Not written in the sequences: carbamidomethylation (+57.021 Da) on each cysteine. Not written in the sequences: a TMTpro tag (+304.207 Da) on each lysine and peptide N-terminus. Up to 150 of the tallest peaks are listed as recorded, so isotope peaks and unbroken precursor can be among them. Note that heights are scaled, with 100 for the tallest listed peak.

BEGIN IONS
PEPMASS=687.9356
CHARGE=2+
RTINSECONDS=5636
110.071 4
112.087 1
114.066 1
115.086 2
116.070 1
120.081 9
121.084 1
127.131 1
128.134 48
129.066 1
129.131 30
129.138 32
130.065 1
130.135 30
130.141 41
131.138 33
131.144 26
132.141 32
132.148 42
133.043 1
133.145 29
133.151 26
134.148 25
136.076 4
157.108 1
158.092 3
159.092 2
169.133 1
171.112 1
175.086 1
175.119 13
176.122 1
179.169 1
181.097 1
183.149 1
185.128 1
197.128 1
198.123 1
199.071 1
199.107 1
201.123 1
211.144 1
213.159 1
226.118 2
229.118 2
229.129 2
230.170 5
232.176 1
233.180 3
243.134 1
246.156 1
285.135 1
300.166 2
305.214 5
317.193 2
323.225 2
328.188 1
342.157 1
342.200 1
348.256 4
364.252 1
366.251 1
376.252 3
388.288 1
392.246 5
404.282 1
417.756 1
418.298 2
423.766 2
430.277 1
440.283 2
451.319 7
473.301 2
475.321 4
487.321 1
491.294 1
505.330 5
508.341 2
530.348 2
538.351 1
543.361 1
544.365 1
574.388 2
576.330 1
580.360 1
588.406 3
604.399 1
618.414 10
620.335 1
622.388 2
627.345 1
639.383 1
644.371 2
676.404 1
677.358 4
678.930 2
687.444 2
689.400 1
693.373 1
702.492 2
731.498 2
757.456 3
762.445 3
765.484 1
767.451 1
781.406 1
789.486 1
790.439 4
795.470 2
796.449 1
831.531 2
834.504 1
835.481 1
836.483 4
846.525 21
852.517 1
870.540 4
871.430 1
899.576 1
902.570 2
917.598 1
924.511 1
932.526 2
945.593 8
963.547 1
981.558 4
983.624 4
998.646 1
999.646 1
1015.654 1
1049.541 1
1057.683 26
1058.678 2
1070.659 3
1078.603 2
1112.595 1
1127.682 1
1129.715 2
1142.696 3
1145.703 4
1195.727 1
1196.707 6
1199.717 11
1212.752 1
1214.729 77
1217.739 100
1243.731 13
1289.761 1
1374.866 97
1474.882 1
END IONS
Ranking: {"SLLLDVLAAR": "99%"}
Error: -0.0 ppm
Bond coverage: 9 of 9
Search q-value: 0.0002
Observed mass: 1373.857 Da
Peak annotations: 112.087 immonium R-NH3; 127.131 reporter; 128.134 reporter; 129.131 reporter; 129.138 reporter; 130.135 reporter; 130.141 reporter; 131.138 reporter; 131.144 reporter; 132.141 reporter; 132.148 reporter; 133.145 reporter; 133.151 reporter; 134.148 reporter; 157.108 y1-H2O; 158.092 y1-NH3; 175.119 y1; 176.122 y1 isotope; 229.129 y2-NH3; 246.156 y2; 300.166 y3-NH3; 305.214 tag ion; 317.193 y3; 364.252 a1; 392.246 b1; 430.277 y4; 487.321 b2-H2O; 505.330 b2; 618.414 b3; 627.345 y6-NH3; 644.371 y6; 678.930 precursor-H2O 2+; 731.498 b4; 757.456 y7; 846.525 b5; 870.540 y8; 917.598 a6; 945.593 b6; 983.624 y9; 1129.715 b8; 1374.866 precursor

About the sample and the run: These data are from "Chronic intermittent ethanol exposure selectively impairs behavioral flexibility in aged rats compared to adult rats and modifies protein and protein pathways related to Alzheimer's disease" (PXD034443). The sample was taken from Rattus norvegicus. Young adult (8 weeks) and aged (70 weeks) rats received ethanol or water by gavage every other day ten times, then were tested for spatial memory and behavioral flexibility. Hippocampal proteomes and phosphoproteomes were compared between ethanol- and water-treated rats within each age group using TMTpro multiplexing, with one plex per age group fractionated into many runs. Recorded for this sample: material: hippocampus; time: aged (70 weeks old at start); tmt mix: ethanol gavage and water gavage rats; fraction: 21. Protease for the digest: trypsin. Mass spectrometer used: Q Exactive HF.